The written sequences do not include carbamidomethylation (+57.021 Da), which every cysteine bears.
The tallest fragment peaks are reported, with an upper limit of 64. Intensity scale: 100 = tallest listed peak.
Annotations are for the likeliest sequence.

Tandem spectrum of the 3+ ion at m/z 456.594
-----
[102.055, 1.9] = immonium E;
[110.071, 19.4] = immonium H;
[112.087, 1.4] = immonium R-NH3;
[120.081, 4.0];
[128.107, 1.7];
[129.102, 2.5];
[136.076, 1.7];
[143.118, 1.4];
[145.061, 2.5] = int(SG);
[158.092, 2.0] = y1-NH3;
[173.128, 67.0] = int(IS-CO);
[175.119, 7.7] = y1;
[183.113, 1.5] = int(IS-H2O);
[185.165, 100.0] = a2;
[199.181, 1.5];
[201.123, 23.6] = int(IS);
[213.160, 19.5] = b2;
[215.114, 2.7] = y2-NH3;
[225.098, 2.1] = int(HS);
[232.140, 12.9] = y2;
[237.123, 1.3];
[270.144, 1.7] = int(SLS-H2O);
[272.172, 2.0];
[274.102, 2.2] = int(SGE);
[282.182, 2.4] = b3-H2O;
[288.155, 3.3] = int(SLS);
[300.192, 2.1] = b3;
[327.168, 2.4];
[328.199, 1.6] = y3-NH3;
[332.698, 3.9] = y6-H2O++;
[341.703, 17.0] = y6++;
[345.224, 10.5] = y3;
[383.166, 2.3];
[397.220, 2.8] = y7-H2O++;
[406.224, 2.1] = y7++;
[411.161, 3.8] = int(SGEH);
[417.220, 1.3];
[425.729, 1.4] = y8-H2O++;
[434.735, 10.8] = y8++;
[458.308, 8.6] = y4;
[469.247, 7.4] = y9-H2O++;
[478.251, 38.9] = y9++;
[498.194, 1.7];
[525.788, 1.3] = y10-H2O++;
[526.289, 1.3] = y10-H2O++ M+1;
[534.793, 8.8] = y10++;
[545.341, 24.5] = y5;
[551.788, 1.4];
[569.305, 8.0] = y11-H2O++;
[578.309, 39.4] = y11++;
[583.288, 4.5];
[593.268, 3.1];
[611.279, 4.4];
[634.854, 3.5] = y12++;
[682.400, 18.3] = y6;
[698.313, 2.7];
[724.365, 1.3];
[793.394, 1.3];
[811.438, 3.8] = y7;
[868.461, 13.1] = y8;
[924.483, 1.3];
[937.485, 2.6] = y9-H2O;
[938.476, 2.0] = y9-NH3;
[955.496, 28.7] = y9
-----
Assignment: VISLSGEHSIIGR - almost certain
Modified residues: none; Chemical formula: C59H102N18O19; Monoisotopic mass: 1366.7569 Da; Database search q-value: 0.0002; Protein's organism: Mus musculus; Stretches of unproven order: none

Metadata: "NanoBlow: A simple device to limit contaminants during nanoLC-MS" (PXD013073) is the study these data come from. The sample was obtained from Mus musculus. The peptides result from digestion with trypsin. The instrument was Q Exactive, and the fragmentation method was HCD.